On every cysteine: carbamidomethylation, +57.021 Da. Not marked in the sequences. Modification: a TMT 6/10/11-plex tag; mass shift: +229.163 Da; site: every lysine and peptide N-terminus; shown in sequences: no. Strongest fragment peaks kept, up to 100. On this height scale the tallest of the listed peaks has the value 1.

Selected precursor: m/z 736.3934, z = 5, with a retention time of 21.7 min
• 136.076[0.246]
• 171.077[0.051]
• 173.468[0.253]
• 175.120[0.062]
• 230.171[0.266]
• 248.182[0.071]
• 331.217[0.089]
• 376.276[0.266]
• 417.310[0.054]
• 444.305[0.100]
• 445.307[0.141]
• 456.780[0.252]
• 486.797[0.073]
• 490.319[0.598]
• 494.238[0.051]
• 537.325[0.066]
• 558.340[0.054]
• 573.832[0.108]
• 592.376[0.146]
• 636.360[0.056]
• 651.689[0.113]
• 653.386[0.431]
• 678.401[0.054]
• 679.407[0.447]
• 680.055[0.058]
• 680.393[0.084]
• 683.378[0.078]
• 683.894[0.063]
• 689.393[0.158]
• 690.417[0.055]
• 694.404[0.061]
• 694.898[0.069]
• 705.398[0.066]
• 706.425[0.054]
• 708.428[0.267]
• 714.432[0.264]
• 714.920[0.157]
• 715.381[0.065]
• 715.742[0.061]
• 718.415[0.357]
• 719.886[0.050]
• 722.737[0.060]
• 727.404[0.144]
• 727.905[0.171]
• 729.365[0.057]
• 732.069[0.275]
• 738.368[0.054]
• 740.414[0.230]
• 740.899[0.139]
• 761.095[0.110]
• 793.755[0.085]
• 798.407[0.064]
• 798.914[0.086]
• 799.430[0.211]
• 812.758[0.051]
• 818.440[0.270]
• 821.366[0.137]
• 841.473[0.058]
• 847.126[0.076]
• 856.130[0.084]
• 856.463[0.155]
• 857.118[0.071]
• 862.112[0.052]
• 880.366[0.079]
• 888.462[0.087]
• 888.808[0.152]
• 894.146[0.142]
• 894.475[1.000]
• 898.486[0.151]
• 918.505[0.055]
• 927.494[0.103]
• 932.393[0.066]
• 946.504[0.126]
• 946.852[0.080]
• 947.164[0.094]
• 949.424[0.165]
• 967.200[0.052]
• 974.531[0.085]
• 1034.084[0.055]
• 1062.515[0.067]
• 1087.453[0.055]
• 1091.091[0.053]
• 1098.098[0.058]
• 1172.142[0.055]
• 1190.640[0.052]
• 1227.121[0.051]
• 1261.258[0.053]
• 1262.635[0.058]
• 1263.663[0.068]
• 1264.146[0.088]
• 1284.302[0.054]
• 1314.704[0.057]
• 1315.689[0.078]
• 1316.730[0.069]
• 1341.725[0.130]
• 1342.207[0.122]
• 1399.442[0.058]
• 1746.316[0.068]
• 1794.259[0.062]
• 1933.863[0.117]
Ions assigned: y1 +K 376.276; y2 +N 490.319; y3 +Y 653.386; y4 +S 740.414; y5 +T 841.473; y6 +G 898.486; b5^2+ 486.797; b6^2+ +T 537.325; b8^2+ +YE 683.378; b9^2+ +D 740.899; b10^2+ +D 798.407; b11^3+ +K 651.689; b12^3+ +L 689.393; b13^3+ +Q 732.069; b14^3+ +S 761.095; b15^3+ +D 799.430; b16^2+ +G 1227.121; b16^3+ 818.440; b17^3+ +L 856.130; b18^3+ +D 894.475; b19^3+ +V 927.494; b20^3+ +G 946.504; y3-NH3 636.360; y16-NH3^2+ 1091.091; immonium Y 136.076; intact tag 230.171; b10^2+ iso1 798.914; b17^3+ iso1 856.463
Candidate: AKENATYEDDKLQSDGLDVGTSYNK
P(correct): 99%
PTMs: only the fixed ones
Formula: C148[13C]16H261N35[15N]4O55
Error: +1.7 ppm
Share of listed intensity explained: 44%
Organism: Chlamydomonas reinhardtii
Precursor neutral mass: 3676.931 Da
Order taken from the database: A1-A5, Y7-E8

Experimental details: The sample was obtained from Chlamydomonas reinhardtii. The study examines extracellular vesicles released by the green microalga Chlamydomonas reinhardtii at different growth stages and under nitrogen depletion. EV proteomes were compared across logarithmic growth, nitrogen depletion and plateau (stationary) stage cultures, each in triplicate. Conditions of this sample: material: extracellular vesicles from culture medium. Proteins were proteolysed with trypsin. Measured on Orbitrap Fusion (HCD).